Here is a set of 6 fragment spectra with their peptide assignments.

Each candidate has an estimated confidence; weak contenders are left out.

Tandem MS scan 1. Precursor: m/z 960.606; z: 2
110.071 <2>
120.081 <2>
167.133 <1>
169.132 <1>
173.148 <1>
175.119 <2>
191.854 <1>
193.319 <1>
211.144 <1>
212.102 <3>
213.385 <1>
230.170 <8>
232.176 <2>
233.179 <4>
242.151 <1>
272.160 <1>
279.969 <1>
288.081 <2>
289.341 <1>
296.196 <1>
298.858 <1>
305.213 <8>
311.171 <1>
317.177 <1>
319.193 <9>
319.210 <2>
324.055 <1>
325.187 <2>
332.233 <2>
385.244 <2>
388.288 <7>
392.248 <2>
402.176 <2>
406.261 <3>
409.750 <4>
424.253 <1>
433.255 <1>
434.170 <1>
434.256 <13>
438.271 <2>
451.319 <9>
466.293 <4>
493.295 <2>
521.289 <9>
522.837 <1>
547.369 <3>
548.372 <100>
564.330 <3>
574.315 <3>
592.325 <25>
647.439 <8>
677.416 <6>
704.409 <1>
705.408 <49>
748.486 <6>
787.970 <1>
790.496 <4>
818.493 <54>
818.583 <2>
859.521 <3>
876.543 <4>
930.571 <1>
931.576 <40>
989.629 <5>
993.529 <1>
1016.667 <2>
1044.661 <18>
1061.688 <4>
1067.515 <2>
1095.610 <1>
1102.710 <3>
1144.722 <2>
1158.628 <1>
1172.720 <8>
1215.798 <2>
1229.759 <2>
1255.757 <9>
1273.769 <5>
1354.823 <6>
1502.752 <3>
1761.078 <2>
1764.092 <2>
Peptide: [TMTpro]-ESALILLQTVPK[TMTpro] 0.99
Bonds covered: 11 of 11
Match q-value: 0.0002
Protein's organism: Mus musculus
Stretches of unproven order: none
Ion assignments:
* 242.151 = internal LQ
* 272.160 = internal SAL
* 305.213 = whole tag
* 385.244 = internal SALI
* 406.261 = a1
* 434.256 = b1
* 451.319 = y1
* 493.295 = a2
* 521.289 = b2
* 548.372 = y2
* 564.330 = a3
* 574.315 = b3-H2O
* 592.325 = b3
* 647.439 = y3
* 677.416 = a4
* 705.408 = b4
* 748.486 = y4
* 790.496 = a5
* 818.493 = b5
* 859.521 = y5-NH3
* 876.543 = y5
* 931.576 = b6
* 989.629 = y6
* 1016.667 = a7
* 1044.661 = b7
* 1102.710 = y7
* 1144.722 = a8
* 1172.720 = b8
* 1215.798 = y8
* 1255.757 = b9-H2O
* 1273.769 = b9
* 1354.823 = b10-H2O

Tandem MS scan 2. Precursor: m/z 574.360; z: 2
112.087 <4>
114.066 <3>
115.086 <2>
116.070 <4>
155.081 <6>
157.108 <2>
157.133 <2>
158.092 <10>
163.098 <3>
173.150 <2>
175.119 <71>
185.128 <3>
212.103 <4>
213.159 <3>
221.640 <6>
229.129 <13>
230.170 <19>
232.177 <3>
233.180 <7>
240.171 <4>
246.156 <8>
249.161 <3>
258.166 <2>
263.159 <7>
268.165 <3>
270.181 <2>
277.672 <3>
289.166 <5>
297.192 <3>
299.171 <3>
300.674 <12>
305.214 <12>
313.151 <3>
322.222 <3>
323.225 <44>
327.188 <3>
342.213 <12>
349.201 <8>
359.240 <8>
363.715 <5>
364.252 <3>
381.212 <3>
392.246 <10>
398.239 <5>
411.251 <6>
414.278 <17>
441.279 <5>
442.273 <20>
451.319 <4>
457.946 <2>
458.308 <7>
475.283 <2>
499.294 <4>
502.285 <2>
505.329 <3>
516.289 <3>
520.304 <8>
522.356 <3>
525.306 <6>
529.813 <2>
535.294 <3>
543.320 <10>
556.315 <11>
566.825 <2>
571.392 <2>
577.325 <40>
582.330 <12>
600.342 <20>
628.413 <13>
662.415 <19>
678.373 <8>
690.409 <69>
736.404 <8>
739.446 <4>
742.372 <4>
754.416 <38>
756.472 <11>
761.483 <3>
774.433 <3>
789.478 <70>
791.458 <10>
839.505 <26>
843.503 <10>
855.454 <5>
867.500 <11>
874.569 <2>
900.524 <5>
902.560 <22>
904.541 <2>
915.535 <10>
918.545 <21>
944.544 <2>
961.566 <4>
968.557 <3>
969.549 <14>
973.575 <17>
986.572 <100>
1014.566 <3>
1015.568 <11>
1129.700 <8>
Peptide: [TMTpro]-SQGIVLAR 0.99
Bonds covered: 7 of 7
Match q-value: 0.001
Protein's organism: Mus musculus
Stretches of unproven order: none
Ion assignments:
* 112.087 = R-NH3 immonium
* 157.108 = y1-H2O
* 158.092 = y1-NH3
* 175.119 = y1
* 229.129 = y2-NH3
* 246.156 = y2
* 270.181 = internal GIV
* 299.171 = internal QGI
* 305.214 = whole tag
* 342.213 = y3-NH3
* 359.240 = y3
* 364.252 = a1
* 392.246 = b1
* 398.239 = internal QGIV
* 441.279 = y4-NH3
* 458.308 = y4
* 520.304 = b2
* 571.392 = y5
* 577.325 = b3
* 628.413 = y6
* 662.415 = a4
* 690.409 = b4
* 739.446 = y7-NH3
* 756.472 = y7
* 761.483 = a5
* 789.478 = b5
* 874.569 = a6
* 902.560 = b6

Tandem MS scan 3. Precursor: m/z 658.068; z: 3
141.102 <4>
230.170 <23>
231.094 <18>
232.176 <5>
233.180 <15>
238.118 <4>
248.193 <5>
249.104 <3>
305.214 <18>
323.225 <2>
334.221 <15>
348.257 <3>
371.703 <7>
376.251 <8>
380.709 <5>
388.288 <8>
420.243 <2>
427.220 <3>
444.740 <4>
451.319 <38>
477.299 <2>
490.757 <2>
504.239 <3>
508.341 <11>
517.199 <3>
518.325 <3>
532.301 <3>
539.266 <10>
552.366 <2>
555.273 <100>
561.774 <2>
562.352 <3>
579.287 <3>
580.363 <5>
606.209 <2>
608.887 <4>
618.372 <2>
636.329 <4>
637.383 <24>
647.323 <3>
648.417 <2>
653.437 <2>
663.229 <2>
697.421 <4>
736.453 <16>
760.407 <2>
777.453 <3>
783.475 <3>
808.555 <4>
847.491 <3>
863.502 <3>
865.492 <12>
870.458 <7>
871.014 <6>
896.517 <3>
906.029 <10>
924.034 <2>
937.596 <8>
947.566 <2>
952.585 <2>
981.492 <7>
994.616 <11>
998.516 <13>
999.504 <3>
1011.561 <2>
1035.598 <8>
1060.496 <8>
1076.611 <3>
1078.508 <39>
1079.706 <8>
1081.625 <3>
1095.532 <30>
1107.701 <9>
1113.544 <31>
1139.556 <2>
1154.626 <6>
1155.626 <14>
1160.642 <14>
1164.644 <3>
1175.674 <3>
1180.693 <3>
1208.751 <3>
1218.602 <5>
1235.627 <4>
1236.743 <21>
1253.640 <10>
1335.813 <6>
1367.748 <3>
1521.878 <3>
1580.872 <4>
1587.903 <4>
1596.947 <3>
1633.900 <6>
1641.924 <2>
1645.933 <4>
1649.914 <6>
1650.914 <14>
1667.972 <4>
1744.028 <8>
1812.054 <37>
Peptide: [TMTpro]-AK[TMTpro]EGIEVGEK[TMTpro] 0.99
Bonds covered: 9 of 9
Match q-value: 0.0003
Protein's organism: Mus musculus
Stretches of unproven order: none
Ion assignments:
* 305.214 = whole tag
* 348.257 = a1
* 376.251 = b1
* 451.319 = y1
* 562.352 = y2-H2O
* 580.363 = y2
* 637.383 = y3
* 736.453 = y4
* 808.555 = b2
* 847.491 = y5-H2O
* 865.492 = y5
* 937.596 = b3
* 994.616 = b4
* 1035.598 = y7
* 1079.706 = a5
* 1107.701 = b5
* 1164.644 = y8
* 1208.751 = a6
* 1236.743 = b6
* 1335.813 = b7
* 1521.878 = b9
* 1596.947 = y9

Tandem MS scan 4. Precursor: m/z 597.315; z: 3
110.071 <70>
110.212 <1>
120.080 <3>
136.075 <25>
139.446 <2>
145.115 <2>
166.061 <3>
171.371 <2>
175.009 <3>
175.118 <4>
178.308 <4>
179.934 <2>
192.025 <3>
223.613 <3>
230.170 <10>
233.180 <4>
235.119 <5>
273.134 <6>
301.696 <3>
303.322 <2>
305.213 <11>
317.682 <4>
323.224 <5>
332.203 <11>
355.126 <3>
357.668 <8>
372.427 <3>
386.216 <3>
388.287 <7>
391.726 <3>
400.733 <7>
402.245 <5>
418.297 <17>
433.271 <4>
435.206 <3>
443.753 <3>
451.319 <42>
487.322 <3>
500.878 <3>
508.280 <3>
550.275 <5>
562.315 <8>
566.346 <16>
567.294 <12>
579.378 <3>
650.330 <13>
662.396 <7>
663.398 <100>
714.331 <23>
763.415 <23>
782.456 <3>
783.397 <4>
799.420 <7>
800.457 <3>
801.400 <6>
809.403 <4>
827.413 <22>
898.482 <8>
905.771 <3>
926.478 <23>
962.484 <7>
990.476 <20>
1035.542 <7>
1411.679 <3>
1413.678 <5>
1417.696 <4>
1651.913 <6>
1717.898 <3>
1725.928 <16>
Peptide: [+304.2071]-LC[+45.9877]M[+15.9949]LYHPDK[+304.2071] 0.90
Protein's organism: Mus musculus
Ion assignments:
* 110.071 = H immonium
* 136.075 = Y immonium
* 235.119 = internal HP
* 305.213 = whole tag
* 332.203 = y3++
* 391.726 = y4-H2O++
* 400.733 = y4++
* 418.297 = b1
* 451.319 = y1
* 566.346 = y2
* 567.294 = b2
* 650.330 = b3-CH4SO
* 663.398 = y3
* 714.331 = b3
* 763.415 = b4-CH4SO
* 799.420 = a4
* 800.457 = y4
* 809.403 = b4-H2O
* 827.413 = b4
* 926.478 = b5-CH4SO
* 962.484 = a5
* 990.476 = b5

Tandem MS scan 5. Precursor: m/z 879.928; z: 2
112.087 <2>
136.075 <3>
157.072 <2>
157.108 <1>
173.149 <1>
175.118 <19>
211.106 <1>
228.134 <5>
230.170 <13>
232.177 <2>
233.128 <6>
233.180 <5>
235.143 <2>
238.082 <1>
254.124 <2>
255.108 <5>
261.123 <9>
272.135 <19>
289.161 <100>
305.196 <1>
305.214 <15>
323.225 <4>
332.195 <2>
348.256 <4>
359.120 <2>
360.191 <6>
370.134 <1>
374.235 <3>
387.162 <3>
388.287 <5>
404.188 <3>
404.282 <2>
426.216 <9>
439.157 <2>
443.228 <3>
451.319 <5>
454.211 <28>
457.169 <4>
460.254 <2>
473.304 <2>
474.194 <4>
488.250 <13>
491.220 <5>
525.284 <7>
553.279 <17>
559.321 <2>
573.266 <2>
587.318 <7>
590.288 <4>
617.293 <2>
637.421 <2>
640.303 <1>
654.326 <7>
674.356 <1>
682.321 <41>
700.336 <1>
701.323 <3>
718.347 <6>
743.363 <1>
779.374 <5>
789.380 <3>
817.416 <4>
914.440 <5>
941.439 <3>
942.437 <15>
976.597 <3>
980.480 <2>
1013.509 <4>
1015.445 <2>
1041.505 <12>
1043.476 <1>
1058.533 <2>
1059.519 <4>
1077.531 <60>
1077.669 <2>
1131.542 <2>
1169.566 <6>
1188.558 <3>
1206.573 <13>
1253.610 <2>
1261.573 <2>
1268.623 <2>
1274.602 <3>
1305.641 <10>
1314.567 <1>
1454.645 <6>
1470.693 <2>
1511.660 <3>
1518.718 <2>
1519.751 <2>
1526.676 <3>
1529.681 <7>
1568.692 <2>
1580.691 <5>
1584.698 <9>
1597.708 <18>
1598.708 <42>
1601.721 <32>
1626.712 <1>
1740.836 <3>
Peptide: [+304.2071]-C[+45.9877]VEPYVQVSDNR 0.90
Protein's organism: Mus musculus
Ion assignments:
* 112.087 = R-NH3 immonium
* 136.075 = Y immonium
* 157.108 = y1-H2O
* 175.118 = y1
* 228.134 = internal VQ
* 233.128 = internal PY-CO
* 261.123 = internal PY
* 272.135 = y2-NH3
* 289.161 = y2
* 305.214 = whole tag
* 360.191 = internal PYV
* 387.162 = y3-NH3
* 404.188 = y3
* 426.216 = a1
* 454.211 = b1
* 474.194 = y4-NH3
* 488.250 = internal PYVQ
* 491.220 = y4
* 525.284 = a2
* 553.279 = b2
* 573.266 = y5-NH3
* 587.318 = internal PYVQV
* 590.288 = y5
* 654.326 = a3
* 682.321 = b3
* 700.336 = y6-H2O
* 701.323 = y6-NH3
* 718.347 = y6
* 779.374 = b4
* 817.416 = y7
* 914.440 = a5
* 942.437 = b5
* 980.480 = y8
* 1013.509 = a6
* 1041.505 = b6
* 1059.519 = y9-H2O
* 1077.531 = y9
* 1169.566 = b7
* 1188.558 = y10-H2O
* 1206.573 = y10
* 1268.623 = b8
* 1305.641 = y11
* 1470.693 = b10

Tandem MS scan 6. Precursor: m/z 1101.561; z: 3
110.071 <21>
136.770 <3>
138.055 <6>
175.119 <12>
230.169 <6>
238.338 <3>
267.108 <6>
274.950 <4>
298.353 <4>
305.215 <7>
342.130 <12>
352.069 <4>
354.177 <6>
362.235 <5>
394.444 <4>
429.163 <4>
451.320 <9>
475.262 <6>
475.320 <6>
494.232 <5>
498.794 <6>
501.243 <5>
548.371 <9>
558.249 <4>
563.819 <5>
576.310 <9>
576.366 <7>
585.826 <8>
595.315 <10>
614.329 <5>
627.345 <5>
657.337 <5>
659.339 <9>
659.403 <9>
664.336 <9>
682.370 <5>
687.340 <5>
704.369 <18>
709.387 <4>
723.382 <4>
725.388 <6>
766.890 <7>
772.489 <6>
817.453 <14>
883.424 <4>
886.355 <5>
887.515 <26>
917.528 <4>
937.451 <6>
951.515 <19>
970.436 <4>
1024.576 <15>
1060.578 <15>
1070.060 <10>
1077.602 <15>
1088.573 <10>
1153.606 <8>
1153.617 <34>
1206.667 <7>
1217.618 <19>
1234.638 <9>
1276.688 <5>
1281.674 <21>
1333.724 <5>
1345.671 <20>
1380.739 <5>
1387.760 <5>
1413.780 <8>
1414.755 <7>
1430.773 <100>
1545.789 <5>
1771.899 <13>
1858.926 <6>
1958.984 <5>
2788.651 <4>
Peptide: [TMTpro]-GLTM[Oxidation]LDHEQVSPEDPGAQFLIQTGSVGR 0.99
Bonds covered: 19 of 27
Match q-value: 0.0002
Protein's organism: Mus musculus
Stretches of unproven order: M4-D6, P12-E13, A17-Q18, F19-L20, G24-G27
Ion assignments:
* 110.071 = H immonium
* 175.119 = y1
* 267.108 = internal HE
* 305.215 = whole tag
* 342.130 = internal PED
* 354.177 = internal PGAQ
* 362.235 = b1
* 429.163 = internal SPED
* 475.262 = y5
* 475.320 = b2
* 494.232 = internal HEQV
* 501.243 = internal PGAQF
* 548.371 = a3
* 576.310 = y6
* 576.366 = b3
* 614.329 = internal PGAQFL
* 659.403 = b4-CH4SO
* 664.336 = b9-H2O++
* 687.340 = y7-NH3
* 704.369 = y7
* 772.489 = b5-CH4SO
* 817.453 = y8
* 887.515 = b6-CH4SO
* 951.515 = b6
* 1024.576 = b7-CH4SO
* 1060.578 = y10-NH3
* 1077.602 = y10
* 1088.573 = b7
* 1153.617 = b8-CH4SO
* 1217.618 = b8
* 1276.688 = y12
* 1281.674 = b9-CH4SO
* 1333.724 = y13
* 1345.671 = b9
* 1380.739 = b10-CH4SO
* 1430.773 = y14
* 1545.789 = y15
* 1771.899 = y17
* 1858.926 = y18

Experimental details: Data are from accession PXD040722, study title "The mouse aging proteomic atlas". Species: Mus musculus. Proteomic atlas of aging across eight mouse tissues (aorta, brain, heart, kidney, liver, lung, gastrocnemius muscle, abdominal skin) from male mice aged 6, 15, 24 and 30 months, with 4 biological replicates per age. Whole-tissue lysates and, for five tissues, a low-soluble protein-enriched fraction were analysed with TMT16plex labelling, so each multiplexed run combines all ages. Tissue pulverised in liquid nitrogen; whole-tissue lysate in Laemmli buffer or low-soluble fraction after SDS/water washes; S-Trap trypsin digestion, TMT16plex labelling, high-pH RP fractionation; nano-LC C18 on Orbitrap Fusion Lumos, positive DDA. The proteins underwent trypsin digestion. Instrument = Orbitrap Fusion Lumos.